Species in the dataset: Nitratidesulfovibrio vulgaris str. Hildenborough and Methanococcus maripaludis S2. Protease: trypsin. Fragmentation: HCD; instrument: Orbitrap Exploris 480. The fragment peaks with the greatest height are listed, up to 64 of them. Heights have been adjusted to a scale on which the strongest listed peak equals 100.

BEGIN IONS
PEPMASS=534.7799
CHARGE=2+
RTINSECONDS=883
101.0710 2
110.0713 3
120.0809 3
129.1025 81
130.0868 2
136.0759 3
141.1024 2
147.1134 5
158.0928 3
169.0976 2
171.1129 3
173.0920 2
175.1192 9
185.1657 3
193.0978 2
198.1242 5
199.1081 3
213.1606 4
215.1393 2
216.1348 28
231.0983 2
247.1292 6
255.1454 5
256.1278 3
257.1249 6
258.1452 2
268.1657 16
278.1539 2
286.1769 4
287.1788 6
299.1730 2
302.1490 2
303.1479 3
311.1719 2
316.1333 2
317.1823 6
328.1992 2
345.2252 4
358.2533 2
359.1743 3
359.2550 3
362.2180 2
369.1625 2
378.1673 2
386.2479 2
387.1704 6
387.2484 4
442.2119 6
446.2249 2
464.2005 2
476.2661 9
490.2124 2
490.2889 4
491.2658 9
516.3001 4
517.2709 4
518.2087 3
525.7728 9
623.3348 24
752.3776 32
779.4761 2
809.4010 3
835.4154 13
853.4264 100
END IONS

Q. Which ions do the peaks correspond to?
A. 853.4264 (y7), 752.3776 (y6), 216.1348 (b2), 623.3348 (y5), 835.4154 (y7-H2O), 525.7728 (prec-H2O++), 175.1192 (y1), 491.2658 (y8++), 476.2661 (y4), 317.1823 (b3), 198.1242 (b2-H2O), 345.2252 (y3), 171.1129 (AV internal), 199.1081 (b2-NH3), 158.0928 (y1-NH3), 120.0809 (imm(F)), 299.1730 (b3-H2O), 446.2249 (b4), 378.1673 (TEF internal), 328.1992 (y3-NH3), 231.0983 (TE internal)

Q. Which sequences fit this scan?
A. SKTEFMAVR
Conf.: 0.99

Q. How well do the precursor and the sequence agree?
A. Referenced to the computed m/z of 534.7790, the error is +1.8 ppm.

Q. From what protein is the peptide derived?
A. Uncharacterized protein (MMP0718, Q6LZB1, Methanococcus maripaludis), residues 93 to 101.